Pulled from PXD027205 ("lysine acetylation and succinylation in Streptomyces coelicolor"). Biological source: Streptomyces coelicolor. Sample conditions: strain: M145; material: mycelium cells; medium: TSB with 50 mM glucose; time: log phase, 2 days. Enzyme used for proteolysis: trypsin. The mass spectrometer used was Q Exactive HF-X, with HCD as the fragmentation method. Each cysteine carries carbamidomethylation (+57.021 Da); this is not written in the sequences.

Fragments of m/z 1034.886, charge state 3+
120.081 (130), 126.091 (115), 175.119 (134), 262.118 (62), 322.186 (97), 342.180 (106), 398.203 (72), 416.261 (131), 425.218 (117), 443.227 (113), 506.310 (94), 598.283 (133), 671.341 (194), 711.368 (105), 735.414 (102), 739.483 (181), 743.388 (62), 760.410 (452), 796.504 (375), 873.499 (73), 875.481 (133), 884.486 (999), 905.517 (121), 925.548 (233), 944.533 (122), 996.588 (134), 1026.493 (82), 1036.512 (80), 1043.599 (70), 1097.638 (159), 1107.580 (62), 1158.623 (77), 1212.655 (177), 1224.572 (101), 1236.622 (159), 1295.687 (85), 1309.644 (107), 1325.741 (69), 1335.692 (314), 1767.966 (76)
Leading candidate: IHALATGAK[Acetyl]SDEVPPFTLDTAEGPLLGALR
Certainty: firm, 99%
Not ruled out: n/a
Calculated mass: 3101.6397 Da | Explained intensity: 71% | Source protein: DUF2252 domain-containing protein (SCO2065, Q9S2S5) | Residues: 158-187 | Taxon: Streptomyces coelicolor
Identified fragments: 120.081 -> F immonium, 126.091 -> K(ac)-NH3 immonium, 175.119 -> y1, 322.186 -> b3, 342.180 -> int. PPF, 416.261 -> y4, 443.227 -> int. PPFT, 506.310 -> b5, 671.341 -> int. PPFTLD, 735.414 -> b8, 739.483 -> y7, 796.504 -> y8, 875.481 -> y17-H2O^2, 884.486 -> y17^2, 905.517 -> b9, 925.548 -> y9, 996.588 -> y10, 1097.638 -> y11, 1107.580 -> b11, 1212.655 -> y12, 1236.622 -> b12, 1325.741 -> y13, 1335.692 -> b13, 1767.966 -> y17